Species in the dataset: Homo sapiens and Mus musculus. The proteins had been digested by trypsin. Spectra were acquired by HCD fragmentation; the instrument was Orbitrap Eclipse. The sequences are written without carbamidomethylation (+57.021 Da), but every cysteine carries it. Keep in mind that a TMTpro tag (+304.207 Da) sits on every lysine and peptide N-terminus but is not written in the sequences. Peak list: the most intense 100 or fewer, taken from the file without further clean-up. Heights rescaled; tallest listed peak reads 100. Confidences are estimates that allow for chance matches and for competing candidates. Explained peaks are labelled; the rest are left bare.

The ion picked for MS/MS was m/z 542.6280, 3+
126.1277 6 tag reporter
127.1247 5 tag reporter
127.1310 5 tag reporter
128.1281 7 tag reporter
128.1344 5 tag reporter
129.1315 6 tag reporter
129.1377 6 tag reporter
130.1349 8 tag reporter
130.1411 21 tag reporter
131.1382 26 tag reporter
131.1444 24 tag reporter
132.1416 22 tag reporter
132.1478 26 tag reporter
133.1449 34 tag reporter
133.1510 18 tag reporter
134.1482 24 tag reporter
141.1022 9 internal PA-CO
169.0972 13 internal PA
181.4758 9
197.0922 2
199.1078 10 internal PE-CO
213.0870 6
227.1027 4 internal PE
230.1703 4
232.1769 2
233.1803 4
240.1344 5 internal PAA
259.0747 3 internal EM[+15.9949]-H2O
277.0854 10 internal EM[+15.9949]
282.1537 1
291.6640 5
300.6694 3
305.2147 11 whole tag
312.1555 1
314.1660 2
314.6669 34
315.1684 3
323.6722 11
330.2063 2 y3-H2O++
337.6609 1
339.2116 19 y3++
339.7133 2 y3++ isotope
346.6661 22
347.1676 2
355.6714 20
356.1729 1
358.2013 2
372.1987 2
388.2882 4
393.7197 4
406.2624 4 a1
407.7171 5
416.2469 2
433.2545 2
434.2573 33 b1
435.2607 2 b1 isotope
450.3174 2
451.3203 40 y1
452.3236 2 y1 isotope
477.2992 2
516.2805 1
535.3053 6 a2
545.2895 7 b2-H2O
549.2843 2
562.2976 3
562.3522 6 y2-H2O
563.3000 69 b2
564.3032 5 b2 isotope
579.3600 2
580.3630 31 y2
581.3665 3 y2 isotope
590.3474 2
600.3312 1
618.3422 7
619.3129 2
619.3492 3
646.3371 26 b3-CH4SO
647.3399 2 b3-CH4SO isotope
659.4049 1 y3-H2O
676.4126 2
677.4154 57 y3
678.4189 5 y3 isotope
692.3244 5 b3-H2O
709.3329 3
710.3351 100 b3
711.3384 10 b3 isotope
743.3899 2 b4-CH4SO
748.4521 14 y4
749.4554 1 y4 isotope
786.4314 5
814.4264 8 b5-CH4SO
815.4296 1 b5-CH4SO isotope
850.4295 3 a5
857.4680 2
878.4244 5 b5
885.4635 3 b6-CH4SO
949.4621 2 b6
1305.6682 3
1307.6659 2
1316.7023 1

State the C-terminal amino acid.
The residue is lysine (K).

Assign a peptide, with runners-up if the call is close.
EEM[+15.9949]PAAPEK (99%)

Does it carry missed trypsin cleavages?
Zero.

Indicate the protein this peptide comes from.
Neurofilament heavy polypeptide (Nefh, P19246, Mus musculus), residues 1012 to 1020.